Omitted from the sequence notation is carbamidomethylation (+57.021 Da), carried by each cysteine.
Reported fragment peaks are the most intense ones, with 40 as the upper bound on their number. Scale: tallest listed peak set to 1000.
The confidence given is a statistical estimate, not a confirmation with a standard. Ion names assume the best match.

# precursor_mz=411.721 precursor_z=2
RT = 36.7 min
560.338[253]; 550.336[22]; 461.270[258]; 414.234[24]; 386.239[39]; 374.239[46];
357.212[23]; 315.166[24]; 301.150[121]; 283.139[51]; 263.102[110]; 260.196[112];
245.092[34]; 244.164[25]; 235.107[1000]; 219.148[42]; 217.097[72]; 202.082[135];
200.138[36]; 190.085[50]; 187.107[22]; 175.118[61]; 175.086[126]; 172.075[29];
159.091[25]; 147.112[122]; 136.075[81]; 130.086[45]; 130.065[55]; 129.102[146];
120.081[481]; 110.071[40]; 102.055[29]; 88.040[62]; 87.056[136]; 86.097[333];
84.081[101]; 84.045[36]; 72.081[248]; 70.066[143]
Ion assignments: 147.11 -> y1 +K, 260.20 -> y2 +L, 374.24 -> y3 +N, 461.27 -> y4 +S, 560.34 -> y5 +V, 263.10 -> b2 +DF, 129.10 -> y1-H2O, 130.09 -> y1-NH3, 357.21 -> y3-NH3, 245.09 -> b2-H2O, 88.04 -> a1, 235.11 -> a2, 187.11 -> internal VS, 202.08 -> internal SN, 283.14 -> internal VSN-H2O, 301.15 -> internal VSN, 315.17 -> internal SNL, 414.23 -> internal VSNL, 72.08 -> imm V, 84.08 -> imm K-NH3, 86.10 -> imm L/I, 87.06 -> imm N, 120.08 -> imm F
Ranking:
#1 DFVSNLK 99%
Elemental formula: C37H59N9O12; Matched intensity: 81%; Bonds covered: 5 of 6; Organism: Phaeodactylum tricornutum; Measured neutral mass: 821.427 Da; Stretches of unproven order: D1-F2

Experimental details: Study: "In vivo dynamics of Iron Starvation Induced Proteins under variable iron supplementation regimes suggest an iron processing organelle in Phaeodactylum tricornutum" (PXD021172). Source species: Phaeodactylum tricornutum. The study follows the in vivo localisation of fluorescently tagged iron starvation induced proteins in the diatom Phaeodactylum tricornutum under different iron sources and iron status. A global proteomic analysis compared iron-deficient cells with iron-deficient cells exposed to the siderophore-analogue gallium-desferrichrome (Ga(III)-DFCH) to identify cellular responses to siderophores. The proteins had been digested by trypsin. The measurements were made on Q Exactive Plus.